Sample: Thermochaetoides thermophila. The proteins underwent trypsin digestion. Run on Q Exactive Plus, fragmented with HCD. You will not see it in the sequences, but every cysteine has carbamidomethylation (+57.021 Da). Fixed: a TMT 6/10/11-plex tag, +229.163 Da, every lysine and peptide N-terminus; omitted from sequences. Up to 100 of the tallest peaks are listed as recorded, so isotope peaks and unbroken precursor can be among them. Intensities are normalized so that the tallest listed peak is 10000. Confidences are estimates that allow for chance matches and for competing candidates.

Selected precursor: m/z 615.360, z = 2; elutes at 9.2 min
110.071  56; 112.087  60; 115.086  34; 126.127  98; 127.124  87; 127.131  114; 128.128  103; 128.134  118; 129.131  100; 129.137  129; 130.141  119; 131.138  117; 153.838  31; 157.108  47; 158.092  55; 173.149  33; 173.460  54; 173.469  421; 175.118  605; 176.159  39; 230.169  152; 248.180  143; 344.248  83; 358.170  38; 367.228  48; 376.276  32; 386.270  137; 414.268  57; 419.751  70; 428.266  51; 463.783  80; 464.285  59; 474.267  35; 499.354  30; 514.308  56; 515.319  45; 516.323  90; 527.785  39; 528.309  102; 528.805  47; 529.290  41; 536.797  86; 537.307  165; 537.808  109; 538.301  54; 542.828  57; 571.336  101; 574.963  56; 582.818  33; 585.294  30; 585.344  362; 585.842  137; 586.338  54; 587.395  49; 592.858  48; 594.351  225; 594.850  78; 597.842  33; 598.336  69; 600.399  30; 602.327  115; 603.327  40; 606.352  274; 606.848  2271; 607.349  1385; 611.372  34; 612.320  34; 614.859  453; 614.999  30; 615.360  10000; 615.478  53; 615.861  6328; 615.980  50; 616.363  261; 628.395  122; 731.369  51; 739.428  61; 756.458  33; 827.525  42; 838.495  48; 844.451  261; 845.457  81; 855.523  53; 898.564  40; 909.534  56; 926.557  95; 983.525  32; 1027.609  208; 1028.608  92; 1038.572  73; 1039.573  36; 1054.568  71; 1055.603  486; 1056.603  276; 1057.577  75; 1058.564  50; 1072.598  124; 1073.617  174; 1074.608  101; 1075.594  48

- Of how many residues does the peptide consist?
  8 residues long.

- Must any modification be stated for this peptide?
  No modification to report.

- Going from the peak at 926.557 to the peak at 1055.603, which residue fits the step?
  For a gap of 129.046, the match is glutamate (E), with residue mass 129.043.

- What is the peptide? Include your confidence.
  RLEQVAER
Estimated confidence: 0.99

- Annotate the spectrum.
  112.087 imm(R-NH3), 126.127 tag reporter, 127.124 tag reporter, 127.131 tag reporter, 128.128 tag reporter, 128.134 tag reporter, 129.131 tag reporter, 129.137 tag reporter, 130.141 tag reporter, 131.138 tag reporter, 157.108 y1-H2O, 158.092 y1-NH3, 175.118 y1, 230.169 intact tag, 358.170 y3-NH3, 386.270 b1, 419.751 b5-NH3²⁺, 428.266 b5²⁺, 463.783 b6²⁺, 464.285 b6²⁺ iso1, 474.267 y4, 499.354 b2, 528.309 b7²⁺, 528.805 b7²⁺ iso1, 585.294 y5-NH3, 600.399 a3, 602.327 y5, 603.327 y5 iso1, 606.352 precursor-H2O²⁺, 606.848 precursor-NH3²⁺, 607.349 precursor-NH3²⁺ iso1, 611.372 b3-NH3, 615.360 precursor²⁺, 615.861 precursor²⁺ iso1, 616.363 precursor²⁺ iso2, 628.395 b3, 731.369 y6, 739.428 b4-NH3, 756.458 b4, 827.525 a5, 838.495 b5-NH3, 844.451 y7, 845.457 y7 iso1, 855.523 b5, 898.564 a6, 909.534 b6-NH3, 926.557 b6, 1027.609 a7, 1028.608 a7 iso1, 1038.572 b7-NH3, 1039.573 b7-NH3 iso1, 1055.603 b7, 1056.603 b7 iso1

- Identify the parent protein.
  Uncharacterized protein (CTHT_0007400, G0RYP3, Chaetomium thermophilum), residues 571 to 578.